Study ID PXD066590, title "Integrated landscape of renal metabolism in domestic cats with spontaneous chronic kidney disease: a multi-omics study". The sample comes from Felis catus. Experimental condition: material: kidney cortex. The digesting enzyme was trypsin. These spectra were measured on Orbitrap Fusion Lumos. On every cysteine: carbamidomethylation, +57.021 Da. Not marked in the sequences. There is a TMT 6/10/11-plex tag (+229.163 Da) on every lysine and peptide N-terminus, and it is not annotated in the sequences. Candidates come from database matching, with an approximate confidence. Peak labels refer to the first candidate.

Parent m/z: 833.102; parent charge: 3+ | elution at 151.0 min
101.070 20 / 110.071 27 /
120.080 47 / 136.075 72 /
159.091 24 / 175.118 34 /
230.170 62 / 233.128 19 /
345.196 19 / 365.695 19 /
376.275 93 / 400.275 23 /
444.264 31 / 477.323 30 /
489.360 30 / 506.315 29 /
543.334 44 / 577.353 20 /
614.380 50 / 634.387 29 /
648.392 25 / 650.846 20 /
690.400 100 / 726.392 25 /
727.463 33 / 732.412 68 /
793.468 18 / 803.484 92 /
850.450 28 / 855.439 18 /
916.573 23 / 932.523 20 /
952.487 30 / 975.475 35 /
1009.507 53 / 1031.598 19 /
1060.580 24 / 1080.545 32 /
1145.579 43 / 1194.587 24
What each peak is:
ion	m/z
b4	690.400
b5	803.484
immonium Y	136.075
intact tag	230.170
y8	1009.507
immonium F	120.080
b3	543.334
y1	175.118
y9	1080.545
b2	444.264
y7	952.487
y5	726.392
y10	1194.587
b6	916.573
immonium Q	101.070
b1	345.196
b7	1031.598
y6	855.439
Proposed peptides:
1) DVVFLIDGSQNAGPEFQYIR: firm
Modifications: only the fixed ones
Share of listed intensity explained: 51%
Bonds covered: 14 of 19
Protein match: Collagen type VI alpha 3 chain (COL6A3, A0ABI7X184)
Protein positions: 1027-1046
Protein's organism: Felis catus
Order not fixed by the main ion series: G8-Q10, F16-I19
Looks chimeric with: LYPELSQYMGLSLNEEEVR (3+), giving b2 506.315, b4 732.412, b6 932.523, y8 975.475, b7 1060.580, y10 1145.579